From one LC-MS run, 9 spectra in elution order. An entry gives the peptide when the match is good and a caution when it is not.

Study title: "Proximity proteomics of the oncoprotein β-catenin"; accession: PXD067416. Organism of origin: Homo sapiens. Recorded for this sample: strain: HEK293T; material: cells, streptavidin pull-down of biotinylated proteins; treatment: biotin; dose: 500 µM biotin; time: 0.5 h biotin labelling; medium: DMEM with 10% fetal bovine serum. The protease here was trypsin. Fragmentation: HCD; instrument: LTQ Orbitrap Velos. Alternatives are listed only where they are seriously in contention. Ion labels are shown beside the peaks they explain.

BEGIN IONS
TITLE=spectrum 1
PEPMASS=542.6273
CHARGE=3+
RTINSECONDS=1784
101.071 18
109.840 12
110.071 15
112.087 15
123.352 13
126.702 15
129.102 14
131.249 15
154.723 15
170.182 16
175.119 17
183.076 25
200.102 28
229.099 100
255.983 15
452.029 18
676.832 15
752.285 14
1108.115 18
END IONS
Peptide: no peptide assigned

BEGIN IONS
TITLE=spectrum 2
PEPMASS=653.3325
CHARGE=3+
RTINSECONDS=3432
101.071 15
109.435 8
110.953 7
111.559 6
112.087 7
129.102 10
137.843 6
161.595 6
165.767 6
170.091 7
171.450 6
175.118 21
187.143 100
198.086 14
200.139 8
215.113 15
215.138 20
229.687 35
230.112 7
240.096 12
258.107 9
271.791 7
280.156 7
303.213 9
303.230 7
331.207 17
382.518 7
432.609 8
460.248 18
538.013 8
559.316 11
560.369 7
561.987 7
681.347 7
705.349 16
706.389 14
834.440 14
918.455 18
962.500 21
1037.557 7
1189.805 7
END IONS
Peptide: none found

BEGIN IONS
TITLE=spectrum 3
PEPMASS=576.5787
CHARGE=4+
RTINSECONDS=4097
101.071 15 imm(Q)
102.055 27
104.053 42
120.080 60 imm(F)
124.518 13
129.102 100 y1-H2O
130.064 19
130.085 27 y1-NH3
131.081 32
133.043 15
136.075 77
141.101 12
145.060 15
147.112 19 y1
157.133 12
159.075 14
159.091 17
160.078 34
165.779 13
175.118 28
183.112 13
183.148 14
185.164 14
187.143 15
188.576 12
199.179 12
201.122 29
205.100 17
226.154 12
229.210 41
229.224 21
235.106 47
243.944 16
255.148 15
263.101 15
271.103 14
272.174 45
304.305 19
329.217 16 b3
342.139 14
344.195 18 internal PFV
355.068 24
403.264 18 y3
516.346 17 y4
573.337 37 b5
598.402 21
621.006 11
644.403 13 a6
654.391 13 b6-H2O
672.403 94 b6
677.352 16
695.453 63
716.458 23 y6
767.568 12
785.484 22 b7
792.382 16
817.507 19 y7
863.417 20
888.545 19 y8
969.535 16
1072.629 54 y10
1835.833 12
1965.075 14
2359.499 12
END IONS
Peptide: KLSPFVLSAGSGSPSATSILQKK
Posterior probability: 99%
Calculated mass: 2302.2896 Da

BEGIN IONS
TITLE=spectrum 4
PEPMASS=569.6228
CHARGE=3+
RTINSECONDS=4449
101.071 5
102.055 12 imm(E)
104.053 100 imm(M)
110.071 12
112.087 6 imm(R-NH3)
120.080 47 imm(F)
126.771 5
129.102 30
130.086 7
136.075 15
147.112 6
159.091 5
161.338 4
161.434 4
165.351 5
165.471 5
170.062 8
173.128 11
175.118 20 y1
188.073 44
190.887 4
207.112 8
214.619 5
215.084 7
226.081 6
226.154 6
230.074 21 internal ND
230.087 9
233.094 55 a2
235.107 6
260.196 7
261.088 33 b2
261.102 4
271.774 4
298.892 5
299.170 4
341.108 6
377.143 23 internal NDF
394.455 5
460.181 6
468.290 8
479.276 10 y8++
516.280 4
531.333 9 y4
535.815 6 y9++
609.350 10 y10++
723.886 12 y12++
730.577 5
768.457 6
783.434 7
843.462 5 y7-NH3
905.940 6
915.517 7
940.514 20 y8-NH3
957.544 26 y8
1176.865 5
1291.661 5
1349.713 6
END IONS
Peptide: MENDFLPSLELSRR
Posterior probability: 90%
Calculated mass: 1705.8458 Da

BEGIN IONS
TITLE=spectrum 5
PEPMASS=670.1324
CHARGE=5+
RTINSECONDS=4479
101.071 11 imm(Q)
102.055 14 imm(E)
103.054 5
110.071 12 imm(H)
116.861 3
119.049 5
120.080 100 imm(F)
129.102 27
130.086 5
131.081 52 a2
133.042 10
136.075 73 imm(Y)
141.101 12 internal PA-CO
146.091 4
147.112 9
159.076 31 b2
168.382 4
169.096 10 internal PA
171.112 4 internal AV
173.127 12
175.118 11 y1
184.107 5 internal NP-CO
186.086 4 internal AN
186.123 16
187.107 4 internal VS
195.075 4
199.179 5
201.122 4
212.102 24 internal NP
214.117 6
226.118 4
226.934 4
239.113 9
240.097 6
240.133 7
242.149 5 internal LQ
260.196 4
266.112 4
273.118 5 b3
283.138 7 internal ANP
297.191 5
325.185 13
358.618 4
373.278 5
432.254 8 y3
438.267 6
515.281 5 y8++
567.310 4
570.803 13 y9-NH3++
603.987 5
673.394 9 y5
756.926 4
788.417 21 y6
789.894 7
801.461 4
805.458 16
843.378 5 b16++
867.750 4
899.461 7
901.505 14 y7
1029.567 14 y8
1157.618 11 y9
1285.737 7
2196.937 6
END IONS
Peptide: SANPAVSKDFSSHDEINNYLQQIDQLKER
Posterior probability: 90%
Calculated mass: 3345.6226 Da

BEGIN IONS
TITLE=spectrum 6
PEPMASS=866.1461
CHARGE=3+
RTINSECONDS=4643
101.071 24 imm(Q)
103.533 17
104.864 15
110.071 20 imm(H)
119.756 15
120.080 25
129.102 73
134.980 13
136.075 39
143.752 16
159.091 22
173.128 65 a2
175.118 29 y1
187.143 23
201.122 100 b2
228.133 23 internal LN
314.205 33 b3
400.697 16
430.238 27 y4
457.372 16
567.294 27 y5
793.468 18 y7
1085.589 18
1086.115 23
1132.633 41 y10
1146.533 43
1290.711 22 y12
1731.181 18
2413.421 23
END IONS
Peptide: SLLNPQDTPVKISAPELLLHSPAR
Posterior probability: 90%
Calculated mass: 2595.4384 Da

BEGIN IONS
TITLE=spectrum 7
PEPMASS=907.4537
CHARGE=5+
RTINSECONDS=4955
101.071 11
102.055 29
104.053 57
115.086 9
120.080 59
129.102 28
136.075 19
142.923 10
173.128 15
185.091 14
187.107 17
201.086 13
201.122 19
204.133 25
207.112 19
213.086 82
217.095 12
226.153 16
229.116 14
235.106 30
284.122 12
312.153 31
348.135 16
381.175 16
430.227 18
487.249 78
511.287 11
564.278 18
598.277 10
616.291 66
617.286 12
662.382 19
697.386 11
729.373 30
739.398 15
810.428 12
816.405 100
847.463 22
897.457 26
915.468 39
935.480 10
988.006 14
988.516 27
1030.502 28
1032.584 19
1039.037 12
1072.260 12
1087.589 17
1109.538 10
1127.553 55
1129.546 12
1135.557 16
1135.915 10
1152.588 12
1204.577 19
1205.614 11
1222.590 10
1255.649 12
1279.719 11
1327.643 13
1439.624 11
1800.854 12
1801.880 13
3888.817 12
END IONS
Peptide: unidentified

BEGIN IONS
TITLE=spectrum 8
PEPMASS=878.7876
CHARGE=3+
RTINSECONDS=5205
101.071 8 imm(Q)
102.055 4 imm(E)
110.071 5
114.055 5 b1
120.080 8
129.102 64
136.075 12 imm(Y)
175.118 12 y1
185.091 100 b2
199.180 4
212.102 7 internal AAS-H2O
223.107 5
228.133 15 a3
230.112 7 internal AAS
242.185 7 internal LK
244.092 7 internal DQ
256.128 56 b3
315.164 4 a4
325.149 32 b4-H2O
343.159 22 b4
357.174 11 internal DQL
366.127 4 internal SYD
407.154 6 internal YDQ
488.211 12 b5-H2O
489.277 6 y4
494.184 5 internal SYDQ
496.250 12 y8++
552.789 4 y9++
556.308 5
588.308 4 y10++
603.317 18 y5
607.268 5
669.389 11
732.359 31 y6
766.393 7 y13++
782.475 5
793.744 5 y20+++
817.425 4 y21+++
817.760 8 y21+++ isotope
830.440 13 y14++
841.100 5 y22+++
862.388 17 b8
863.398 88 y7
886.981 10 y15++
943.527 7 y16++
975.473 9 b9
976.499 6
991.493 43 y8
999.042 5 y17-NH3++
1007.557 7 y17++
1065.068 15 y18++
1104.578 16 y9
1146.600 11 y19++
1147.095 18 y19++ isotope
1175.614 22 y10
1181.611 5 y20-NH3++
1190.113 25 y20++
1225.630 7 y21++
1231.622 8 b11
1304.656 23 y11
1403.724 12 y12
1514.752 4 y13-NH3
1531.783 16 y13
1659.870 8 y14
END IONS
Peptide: [Acetyl]-AAASYDQLLKQVEALKMENSNLR
Posterior probability: 99%
Calculated mass: 2633.3483 Da

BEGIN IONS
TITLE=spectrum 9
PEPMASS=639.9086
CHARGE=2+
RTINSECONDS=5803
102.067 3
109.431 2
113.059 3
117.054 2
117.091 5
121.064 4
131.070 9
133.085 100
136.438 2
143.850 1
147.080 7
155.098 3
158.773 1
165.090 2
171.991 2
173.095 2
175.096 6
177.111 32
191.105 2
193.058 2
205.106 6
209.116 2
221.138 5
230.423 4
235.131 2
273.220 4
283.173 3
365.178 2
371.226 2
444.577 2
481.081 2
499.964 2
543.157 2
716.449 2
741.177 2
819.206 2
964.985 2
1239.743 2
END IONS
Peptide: no reliable match